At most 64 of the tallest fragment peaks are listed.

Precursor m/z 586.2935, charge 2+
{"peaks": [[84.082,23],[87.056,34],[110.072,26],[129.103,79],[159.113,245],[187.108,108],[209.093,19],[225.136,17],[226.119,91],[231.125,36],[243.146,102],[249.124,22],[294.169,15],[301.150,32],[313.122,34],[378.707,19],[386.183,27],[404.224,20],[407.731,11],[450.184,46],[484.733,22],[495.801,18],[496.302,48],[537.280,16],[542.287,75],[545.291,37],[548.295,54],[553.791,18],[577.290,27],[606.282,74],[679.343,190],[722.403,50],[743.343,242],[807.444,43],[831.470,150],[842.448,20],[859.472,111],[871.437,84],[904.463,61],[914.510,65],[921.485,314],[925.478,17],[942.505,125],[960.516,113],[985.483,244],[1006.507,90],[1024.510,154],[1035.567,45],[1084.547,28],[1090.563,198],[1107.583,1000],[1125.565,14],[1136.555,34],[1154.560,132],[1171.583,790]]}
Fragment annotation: imm(K-NH3) at 84.082 | imm(N) at 87.056 | imm(H) at 110.072 | a(2) at 159.113 | b(2) at 187.108 | y(2)-CH4SO at 249.124 | b(3) at 301.150 | y(2) at 313.122 | y(3)-CH4SO at 386.183 | y(3) at 450.184 | y(7)-NH3^2+ at 484.733 | y(4)-CH4SO at 542.287 | b(5)-H2O at 548.295 | parent-H2O^2+ at 577.290 | y(4) at 606.282 | y(5)-CH4SO at 679.343 | b(6) at 722.403 | y(5) at 743.343 | y(6)-CH4SO at 807.444 | a(7) at 831.470 | b(7)-NH3 at 842.448 | b(7) at 859.472 | y(6) at 871.437 | y(7)-CH4SO at 921.485 | b(8)-CH4SO at 942.505 | y(7) at 985.483 | b(8) at 1006.507 | y(8) at 1084.547 | parent at 1171.583
Putative IDs:
  SVNKHRHM[Oxidation]F (confidence 0.99)
PTMs: oxidation on M8; Molecular formula: C50H78N18O13S; Intensity explained: 58%; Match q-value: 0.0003; Protein: Phospholipase ABHD3 (ABHD3, Q8WU67); Position in protein: 278-286; Neutral mass: 1170.572 Da

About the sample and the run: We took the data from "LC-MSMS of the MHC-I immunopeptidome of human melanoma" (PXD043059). Source organism: Homo sapiens. The peptides under study were measured in the absence of a protease digestion step. Instrument: orbitrap.